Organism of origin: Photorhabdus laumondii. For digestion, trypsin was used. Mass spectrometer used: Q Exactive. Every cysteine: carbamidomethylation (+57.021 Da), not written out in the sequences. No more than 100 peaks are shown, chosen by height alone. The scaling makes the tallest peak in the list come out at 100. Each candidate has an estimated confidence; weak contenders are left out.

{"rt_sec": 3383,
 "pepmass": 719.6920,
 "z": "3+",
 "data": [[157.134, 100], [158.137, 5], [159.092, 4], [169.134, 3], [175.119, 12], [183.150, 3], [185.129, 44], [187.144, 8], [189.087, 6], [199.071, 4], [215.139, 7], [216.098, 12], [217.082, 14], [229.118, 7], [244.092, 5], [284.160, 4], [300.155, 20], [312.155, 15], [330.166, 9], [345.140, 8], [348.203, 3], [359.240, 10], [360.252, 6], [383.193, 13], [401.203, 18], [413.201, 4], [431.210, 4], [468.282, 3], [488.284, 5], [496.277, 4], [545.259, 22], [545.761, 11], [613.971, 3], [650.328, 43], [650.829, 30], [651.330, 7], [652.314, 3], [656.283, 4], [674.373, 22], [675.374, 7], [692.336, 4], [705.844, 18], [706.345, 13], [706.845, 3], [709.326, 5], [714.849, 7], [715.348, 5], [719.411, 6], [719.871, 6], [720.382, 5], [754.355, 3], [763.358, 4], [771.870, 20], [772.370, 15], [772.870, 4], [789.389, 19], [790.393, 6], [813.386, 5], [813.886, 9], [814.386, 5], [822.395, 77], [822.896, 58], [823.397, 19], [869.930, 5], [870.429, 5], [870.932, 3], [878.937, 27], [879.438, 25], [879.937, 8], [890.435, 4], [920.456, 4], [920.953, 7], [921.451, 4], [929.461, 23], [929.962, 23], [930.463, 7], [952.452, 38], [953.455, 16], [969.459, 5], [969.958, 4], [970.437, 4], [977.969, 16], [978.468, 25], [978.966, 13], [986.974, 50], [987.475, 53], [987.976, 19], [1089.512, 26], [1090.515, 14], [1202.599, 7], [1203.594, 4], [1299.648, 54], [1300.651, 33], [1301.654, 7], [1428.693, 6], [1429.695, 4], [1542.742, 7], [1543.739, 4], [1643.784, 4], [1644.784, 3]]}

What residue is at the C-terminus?
Arginine (R).

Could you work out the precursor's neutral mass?
A neutral mass of 2156.054 Da follows from (m/z − 1.00728) × 3.

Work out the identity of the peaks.
157.134 a2, 158.137 a2 13C, 159.092 imm(W), 175.119 y1, 185.129 b2, 187.144 internal-TL-28, 189.087 internal-DT-28, 199.071 internal-DT-18, 215.139 internal-TL, 216.098 internal-TN, 217.082 internal-DT, 229.118 internal-LD, 244.092 internal-NE, 300.155 b3, 312.155 internal-LDT-18, 330.166 internal-LDT, 345.140 internal-TNE, 348.203 internal-PLH, 359.240 y3, 383.193 b4-18, 401.203 b4, 431.210 internal-DTLT, 488.284 y4, 496.277 b5-18, 545.259 y8^2, 545.761 y8^2 13C, 650.328 y10^2, 650.829 y10^2 13C, 651.330 y10^2 13C2, 705.844 y11-18^2, 706.345 y11-18^2 13C, 706.845 y11-18^2 13C2, 714.849 y11^2, 715.348 y11^2 13C, 763.358 y12-17^2, 771.870 y12^2, 772.370 y12^2 13C, 772.870 y12^2 13C2, 789.389 y6, 790.393 y6 13C, 813.386 y13-18^2, 813.886 y13-17^2, 814.386 y13-17^2 13C, 822.395 y13^2, 822.896 y13^2 13C, 823.397 y13^2 13C2, 869.930 y14-18^2, 870.429 y14-18^2 13C, 870.932 y14-18^2 13C2, 878.937 y14^2, 879.438 y14^2 13C, 879.937 y14^2 13C2, 920.456 y15-18^2, 920.953 y15-17^2, 921.451 y15-17^2 13C, 929.461 y15^2, 929.962 y15^2 13C, 930.463 y15^2 13C2, 952.452 y7, 953.455 y7 13C, 977.969 y16-18^2, 978.468 y16-17^2, 978.966 y16-17^2 13C, 986.974 y16^2, 987.475 y16^2 13C, 987.976 y16^2 13C2, 1089.512 y8, 1090.515 y8 13C, 1202.599 y9, 1203.594 y9 13C, 1299.648 y10, 1300.651 y10 13C, 1301.654 y10 13C2, 1428.693 y11, 1429.695 y11 13C, 1542.742 y12, 1543.739 y12 13C, 1643.784 y13, 1644.784 y13 13C

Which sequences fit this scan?
ALDTLTNEPLHYDWEALR (confidence 0.99)

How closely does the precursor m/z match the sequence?
Calculation gives m/z 719.6919, hence an error of +0.2 ppm.

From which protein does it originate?
Ribonucleoside-diphosphate reductase (nrdA, Q7N2M4), residues 586 to 603.